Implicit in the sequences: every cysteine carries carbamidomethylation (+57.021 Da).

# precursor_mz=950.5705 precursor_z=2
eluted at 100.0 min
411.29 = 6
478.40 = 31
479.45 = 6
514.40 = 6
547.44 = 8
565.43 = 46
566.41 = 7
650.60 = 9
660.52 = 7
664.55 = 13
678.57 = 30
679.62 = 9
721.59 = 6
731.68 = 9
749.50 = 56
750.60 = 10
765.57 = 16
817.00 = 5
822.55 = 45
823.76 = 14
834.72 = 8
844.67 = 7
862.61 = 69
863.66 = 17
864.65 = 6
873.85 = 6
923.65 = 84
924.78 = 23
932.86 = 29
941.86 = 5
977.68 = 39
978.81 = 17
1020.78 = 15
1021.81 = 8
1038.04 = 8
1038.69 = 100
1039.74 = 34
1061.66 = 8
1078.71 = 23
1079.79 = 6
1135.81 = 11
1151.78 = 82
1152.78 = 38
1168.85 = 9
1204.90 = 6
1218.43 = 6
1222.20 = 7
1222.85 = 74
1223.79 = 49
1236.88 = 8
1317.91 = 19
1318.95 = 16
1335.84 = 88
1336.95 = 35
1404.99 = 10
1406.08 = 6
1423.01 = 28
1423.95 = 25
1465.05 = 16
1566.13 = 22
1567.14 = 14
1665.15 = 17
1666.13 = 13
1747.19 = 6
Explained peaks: y_4 at 478.40, y_6 +VS at 664.55, y_7 +T at 765.57, y_8 +G at 822.55, y_9 +T at 923.65, y_10 +D at 1038.69, y_11 +L at 1151.78, y_12 +A at 1222.85, y_13 +L at 1335.84, y_14 +E at 1465.05, y_15 +T at 1566.13, y_16 +V at 1665.15, b_6 at 678.57, b_7 +A at 749.50, b_8 +L at 862.61, b_9 +D at 977.68, b_10 +T at 1078.71, b_11 +G at 1135.81, b_12 +T at 1236.88, b_14 +VS at 1423.01, b_16^2 +PL at 817.00, y_12-H2O at 1204.90, y_17-NH3 at 1747.19, b_6-H2O at 660.52, b_7-H2O at 731.68, b_8-H2O at 844.67, b_10-NH3 at 1061.66, b_14-H2O at 1404.99, a_6 at 650.60, a_7 at 721.59, a_8 at 834.72, y_5 or b_5 at 565.43, y_13-H2O or b_13-H2O at 1317.91, precursor-H2O^2 at 941.86, y_4 M+1 at 479.45, b_6 M+1 at 679.62, b_7 M+1 at 750.60, b_8 M+1 at 863.66, y_9 M+1 at 924.78, b_9 M+1 at 978.81, y_10 M+1 at 1039.74, b_10 M+1 at 1079.79, y_11 M+1 at 1152.78, y_12 M+1 at 1223.79, y_13 M+1 at 1336.95, b_14-H2O M+1 at 1406.08, b_14 M+1 at 1423.95, y_15 M+1 at 1567.14, y_16 M+1 at 1666.13
Rank 1: K(+8.01)VVTELALDTGTVSPLLK(+8.01)
P(correct): 99%
Not ruled out: none close
PTMs: a heavy SILAC label on K1 and a heavy SILAC label on K18 | Chemical formula: C73[13C]12H150N16[15N]4O27 | Share of listed intensity explained: 90% | Backbone bonds with an ion: 13 of 17 | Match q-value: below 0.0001

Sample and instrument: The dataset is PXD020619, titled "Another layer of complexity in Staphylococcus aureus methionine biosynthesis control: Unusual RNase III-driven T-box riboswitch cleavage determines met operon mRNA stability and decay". Material from Staphylococcus aureus subsp. aureus str. Newman was analysed. Protease: trypsin. Acquired with CID fragmentation. Fragment tolerance: 0.5 m/z.